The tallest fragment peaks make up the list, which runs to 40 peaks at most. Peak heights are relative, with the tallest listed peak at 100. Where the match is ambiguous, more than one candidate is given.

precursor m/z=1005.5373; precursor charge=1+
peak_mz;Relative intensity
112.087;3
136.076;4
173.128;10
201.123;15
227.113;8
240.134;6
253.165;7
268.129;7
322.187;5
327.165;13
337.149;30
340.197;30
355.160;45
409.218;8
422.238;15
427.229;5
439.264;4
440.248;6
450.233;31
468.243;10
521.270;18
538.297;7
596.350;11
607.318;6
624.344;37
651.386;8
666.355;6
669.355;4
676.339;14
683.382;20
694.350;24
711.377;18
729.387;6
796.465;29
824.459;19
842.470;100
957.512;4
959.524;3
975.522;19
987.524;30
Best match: [Gln->pyro-Glu]-QGVSLRSLY
Conf.: confident, 99%
Formula: C45H72N12O14 | Theoretical neutral mass: 1004.5291 Da | Precursor error: +0.9 ppm | Cleavages seen: 6 of 8 | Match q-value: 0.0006
Identified fragments: 112.087 immonium R-NH3; 136.076 immonium Y; 173.128 internal-SL-CO; 201.123 internal-SL; 240.134 a3; 268.129 b3; 327.165 a4; 337.149 b4-H2O; 355.160 b4; 440.248 a5; 450.233 b5-H2O; 468.243 b5; 521.270 y4-NH3; 538.297 y4; 596.350 a6; 607.318 b6-NH3; 624.344 b6; 651.386 y5; 683.382 a7; 694.350 b7-NH3; 711.377 b7; 796.465 a8; 824.459 b8; 987.524 p-H2O

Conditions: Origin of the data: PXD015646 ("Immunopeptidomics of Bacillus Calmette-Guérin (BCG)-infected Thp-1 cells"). PMA-differentiated THP-1 cells infected with BCG-GFP; lysis, immunoprecipitation with W6/32 (HLA class I), acid elution, RP-HPLC cleanup into two pooled fractions (odd/even); nanoLC-MS/MS on Orbitrap Fusion Lumos, HCD, searched with no enzyme specificity. Experimental condition: organism: Homo sapiens infected with Mycobacterium bovis BCG; strain: THP-1; material: macrophage-like cells (PMA-differentiated); treatment: infection with BCG-GFP; extract: HLA class I-bound peptides (W6/32 immunoprecipitation); fraction: pooled even HPLC fractions. Protease digestion: not performed. The experiment used Orbitrap Fusion Lumos as its mass spectrometer.